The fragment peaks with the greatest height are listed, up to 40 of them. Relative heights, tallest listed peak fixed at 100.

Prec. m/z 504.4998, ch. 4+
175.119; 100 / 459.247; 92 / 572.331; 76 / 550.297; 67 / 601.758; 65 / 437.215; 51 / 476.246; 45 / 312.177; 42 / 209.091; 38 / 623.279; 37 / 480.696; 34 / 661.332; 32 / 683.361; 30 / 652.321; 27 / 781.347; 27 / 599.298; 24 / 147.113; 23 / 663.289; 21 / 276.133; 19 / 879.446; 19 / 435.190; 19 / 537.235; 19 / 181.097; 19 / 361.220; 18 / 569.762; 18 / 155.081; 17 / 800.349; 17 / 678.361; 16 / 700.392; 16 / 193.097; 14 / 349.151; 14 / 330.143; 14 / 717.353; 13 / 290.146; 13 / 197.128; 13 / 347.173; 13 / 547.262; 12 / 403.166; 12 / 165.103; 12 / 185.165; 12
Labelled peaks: 175.119: y1+ +R, 312.177: y2+ +H, 459.247: y3+ +F, 572.331: y4+ +L, 700.392: y5+ +Q, 435.190: b3+ +RMM[Oxidation], 663.289: b5+ +LD, 800.349: b6+ +H, 480.696: b7++ +C[Carbamidomethyl], 537.235: b8++ +L, 601.758: b9++ +E, 683.361: y5-NH3+, 209.091: b3-H2O++, 599.298: b5-CH4SO+, 403.166: int C[Carbamidomethyl]LE
Interpretation: RMM[Oxidation]LDHC[Carbamidomethyl]LELQLFHR
Est. probability: 0.55
Could also be: RM[Oxidation]MLDHC[Carbamidomethyl]LELQLFHR, probability 0.45
Protein match: Spectrin alpha chain, non-erythrocytic 1 (Sptan1, P16546) | Taxon: Mus musculus | Measured neutral mass: 2013.970 Da

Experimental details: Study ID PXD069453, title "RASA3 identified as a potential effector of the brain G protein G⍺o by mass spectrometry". The sample comes from Mus musculus. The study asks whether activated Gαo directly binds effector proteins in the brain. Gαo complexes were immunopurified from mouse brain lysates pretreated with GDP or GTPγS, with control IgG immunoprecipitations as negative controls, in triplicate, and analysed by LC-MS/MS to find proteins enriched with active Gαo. Recorded for this sample: material: whole brain lysate immunoprecipitate; treatment: anti-Gαo IP, GTPγS; dose: 100 µM nucleotide; extract: gel plug in-gel tryptic digest. Digestion protease: trypsin. Note that the data were acquired on Q Exactive Plus with HCD fragmentation.